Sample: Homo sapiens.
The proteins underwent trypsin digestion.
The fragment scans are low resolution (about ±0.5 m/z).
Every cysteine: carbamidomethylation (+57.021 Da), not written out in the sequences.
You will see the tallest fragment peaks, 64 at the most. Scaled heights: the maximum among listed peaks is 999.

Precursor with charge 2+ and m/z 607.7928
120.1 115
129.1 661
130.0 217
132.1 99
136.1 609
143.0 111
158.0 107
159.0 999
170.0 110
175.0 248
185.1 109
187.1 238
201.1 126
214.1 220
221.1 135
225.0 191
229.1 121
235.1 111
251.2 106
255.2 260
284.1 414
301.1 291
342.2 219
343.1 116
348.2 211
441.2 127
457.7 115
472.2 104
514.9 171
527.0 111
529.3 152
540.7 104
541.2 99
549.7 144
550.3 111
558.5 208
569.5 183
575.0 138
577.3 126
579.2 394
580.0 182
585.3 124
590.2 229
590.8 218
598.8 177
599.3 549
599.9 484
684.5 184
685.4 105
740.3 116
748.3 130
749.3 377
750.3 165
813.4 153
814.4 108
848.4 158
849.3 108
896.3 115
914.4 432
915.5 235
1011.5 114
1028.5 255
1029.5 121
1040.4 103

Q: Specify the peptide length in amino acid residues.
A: The peptide has 10 residues.

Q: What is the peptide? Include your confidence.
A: WNTEDKVSHV, very strong

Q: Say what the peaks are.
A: 255.2 is y(2)+; 284.1 is b(2)-NH3+; 301.1 is b(2)+; 342.2 is y(3)+; 441.2 is y(4)+; 514.9 is y(9)++; 569.5 is y(5)+; 598.8 is prec-H2O++; 684.5 is y(6)+; 685.4 is y(6)+ 13C; 813.4 is y(7)+; 914.4 is y(8)+; 915.5 is y(8)+ 13C; 1011.5 is y(9)-NH3+; 1028.5 is y(9)+; 1029.5 is y(9)+ 13C

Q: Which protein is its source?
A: Phosphoglycerate kinase 1 (PGK1, P00558), residues 383 to 392 (other genes whose proteins hold it: 1).

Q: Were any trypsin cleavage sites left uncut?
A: 1, namely after K6.

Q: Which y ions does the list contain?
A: y2, y3, y4, y5, y6, y7, y8 and y9.

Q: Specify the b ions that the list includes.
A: b2.